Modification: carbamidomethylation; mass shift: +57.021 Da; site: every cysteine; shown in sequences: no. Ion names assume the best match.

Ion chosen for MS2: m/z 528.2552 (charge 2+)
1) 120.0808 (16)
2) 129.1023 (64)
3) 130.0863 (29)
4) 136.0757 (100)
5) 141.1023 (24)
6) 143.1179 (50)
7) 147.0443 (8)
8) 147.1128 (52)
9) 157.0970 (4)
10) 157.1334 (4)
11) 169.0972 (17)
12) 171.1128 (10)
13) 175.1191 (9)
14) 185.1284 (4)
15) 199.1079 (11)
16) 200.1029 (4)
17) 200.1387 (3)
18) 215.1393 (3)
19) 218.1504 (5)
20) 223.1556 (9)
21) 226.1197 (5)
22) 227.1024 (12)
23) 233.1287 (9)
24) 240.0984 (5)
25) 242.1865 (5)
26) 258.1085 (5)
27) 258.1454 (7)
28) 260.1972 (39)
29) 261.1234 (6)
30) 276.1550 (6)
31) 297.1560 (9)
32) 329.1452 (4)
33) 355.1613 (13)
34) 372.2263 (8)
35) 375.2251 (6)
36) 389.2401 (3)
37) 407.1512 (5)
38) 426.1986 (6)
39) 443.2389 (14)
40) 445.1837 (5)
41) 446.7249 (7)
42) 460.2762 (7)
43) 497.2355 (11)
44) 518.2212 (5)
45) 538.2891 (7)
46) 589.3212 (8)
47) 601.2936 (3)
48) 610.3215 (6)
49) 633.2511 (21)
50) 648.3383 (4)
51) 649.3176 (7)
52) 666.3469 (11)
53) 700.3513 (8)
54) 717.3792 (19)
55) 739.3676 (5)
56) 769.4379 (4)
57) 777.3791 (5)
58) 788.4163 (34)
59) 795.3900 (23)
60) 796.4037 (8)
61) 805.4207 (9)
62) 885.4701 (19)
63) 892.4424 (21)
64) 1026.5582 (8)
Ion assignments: [(147.1128, "y(1)"), (260.1972, "y(2)"), (375.2251, "y(3)"), (538.2891, "y(4)"), (666.3469, "y(5)"), (795.3900, "y(6)"), (892.4424, "y(7)"), (446.7249, "y(7)++"), (261.1234, "b(2)"), (518.2212, "b(4)"), (129.1023, "y(1)-H2O"), (130.0863, "y(1)-NH3"), (242.1865, "y(2)-H2O"), (648.3383, "y(5)-H2O"), (649.3176, "y(5)-NH3"), (777.3791, "y(6)-H2O"), (233.1287, "a(2)"), (355.1613, "int. PEQ"), (633.2511, "int. PEQYD"), (136.0757, "imm(Y)")]
Candidates:
* YPEQYDLK (firm)
Modified residues: none
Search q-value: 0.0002
Precursor neutral mass: 1054.496 Da

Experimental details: Proteins were subjected to digestion with trypsin. Instrument = Q Exactive HF; fragmentation = HCD.